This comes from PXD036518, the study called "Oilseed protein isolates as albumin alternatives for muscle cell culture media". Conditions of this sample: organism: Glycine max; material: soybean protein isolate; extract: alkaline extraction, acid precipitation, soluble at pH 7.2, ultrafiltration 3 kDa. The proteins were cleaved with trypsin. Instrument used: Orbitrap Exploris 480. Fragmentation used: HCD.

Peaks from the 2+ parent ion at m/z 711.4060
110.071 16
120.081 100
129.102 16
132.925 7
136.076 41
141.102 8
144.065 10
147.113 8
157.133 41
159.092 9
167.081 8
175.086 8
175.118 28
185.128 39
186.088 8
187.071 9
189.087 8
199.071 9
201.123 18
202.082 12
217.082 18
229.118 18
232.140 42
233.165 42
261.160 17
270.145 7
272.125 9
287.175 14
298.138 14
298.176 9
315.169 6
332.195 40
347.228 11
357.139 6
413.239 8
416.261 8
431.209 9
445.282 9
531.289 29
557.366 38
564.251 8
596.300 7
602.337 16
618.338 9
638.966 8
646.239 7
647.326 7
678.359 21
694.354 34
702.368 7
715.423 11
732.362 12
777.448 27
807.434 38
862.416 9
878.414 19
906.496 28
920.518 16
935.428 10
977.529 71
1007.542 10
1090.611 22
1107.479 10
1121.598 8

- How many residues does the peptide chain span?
  It has 13 residues.

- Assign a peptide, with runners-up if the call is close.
  ALFIAEGYPLSIK (secure)

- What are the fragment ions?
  {"147.11": "y1", "347.23": "y3", "557.37": "y5", "777.45": "y7", "906.50": "y8", "977.53": "y9", "1090.61": "y10", "185.13": "b2", "332.20": "b3", "445.28": "b4", "129.10": "y1-H2O", "157.13": "a2", "187.07": "internal-EG", "201.12": "internal-LS", "233.17": "internal-LF-CO", "261.16": "internal-LF", "298.18": "internal-PLS", "120.08": "F immonium", "136.08": "Y immonium"}

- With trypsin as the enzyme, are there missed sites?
  Missed cleavages: none.

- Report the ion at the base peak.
  At m/z 120.081 the ion is F immonium, which denotes the immonium ion of phenylalanine.